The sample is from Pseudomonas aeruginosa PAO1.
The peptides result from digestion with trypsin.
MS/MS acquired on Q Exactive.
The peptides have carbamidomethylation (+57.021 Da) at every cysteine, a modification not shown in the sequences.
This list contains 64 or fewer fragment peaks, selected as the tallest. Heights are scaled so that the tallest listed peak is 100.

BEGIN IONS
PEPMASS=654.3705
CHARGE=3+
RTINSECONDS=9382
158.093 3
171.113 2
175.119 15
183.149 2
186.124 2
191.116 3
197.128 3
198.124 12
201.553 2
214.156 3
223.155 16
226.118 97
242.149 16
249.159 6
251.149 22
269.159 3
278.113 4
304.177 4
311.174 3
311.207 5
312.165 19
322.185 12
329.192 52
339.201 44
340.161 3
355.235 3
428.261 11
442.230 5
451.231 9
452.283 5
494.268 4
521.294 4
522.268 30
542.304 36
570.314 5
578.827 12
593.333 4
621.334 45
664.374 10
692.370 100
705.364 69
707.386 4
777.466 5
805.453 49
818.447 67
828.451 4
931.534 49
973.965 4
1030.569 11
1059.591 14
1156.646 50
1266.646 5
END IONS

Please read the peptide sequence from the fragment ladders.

A precursor at m/z 654.3705 with charge 3+ means a neutral mass of 1960.090 Da.

y series read C-terminus first; origin at water plus a proton (19.018):
y1 175.119: +156.101 = R
y3 329.192: +154.073 = a gap (could be G + P, in either order)
y4 428.261: +99.069 = V
y5 542.304: +114.043 = N
y6 705.364: +163.060 = Y
y7 818.447: +113.083 = L/I
y8 931.534: +113.087 = L/I
y9 1059.591: +128.057 = Q
y10 1156.646: +97.055 = P
Taking the last y ion from MH+ leaves 804.45 = an unresolved gap

Take a proton (1.007) as the start and read the b series from the N-terminus:
b2 251.149: +250.142 = a gap (could be H + L/I, in either order)
b3 322.185: +71.036 = A
b4 451.231: +129.046 = E
b5 522.268: +71.037 = A
b6 621.334: +99.066 = V
b7 692.370: +71.036 = A
b8 805.453: +113.083 = L/I
b10 1030.569: +225.116 = a gap (could be P + Q, in either order)

So far the sequence reads (250.142 Da)AEAVALPQLLYNV(154.073 Da)R, with masses in place of the unread parts. Each L may be isoleucine.

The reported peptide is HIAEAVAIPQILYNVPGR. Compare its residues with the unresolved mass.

250.142: HI, 250.143 by calculation
154.073: PG, 154.074 by calculation
Its calculated mass is 1960.089 Da, and the precursor gives 1960.090.

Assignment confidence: confident, 99%
What each peak is: y1-NH3+ 158.093, int AV 171.113, y1+ 175.119, int VP 197.128, int QI-CO 214.156, a2+ 223.155, b4++ 226.118, int QI 242.149, b2+ 251.149, int YN 278.113, b3-H2O+ 304.177, b6++ 311.174, y3-NH3+ 312.165, b3+ 322.185, y3+ 329.192, int IPQ 339.201, int QIL 355.235, y4+ 428.261, b4+ 451.231, int IPQI 452.283, a5+ 494.268, b5+ 522.268, y5+ 542.304, y10-NH3++ 570.314, y10++ 578.827, b6+ 621.334, a7+ 664.374, b7+ 692.370, y6+ 705.364, b8+ 805.453, y7+ 818.447, y8+ 931.534, b10+ 1030.569, y9+ 1059.591, y10+ 1156.646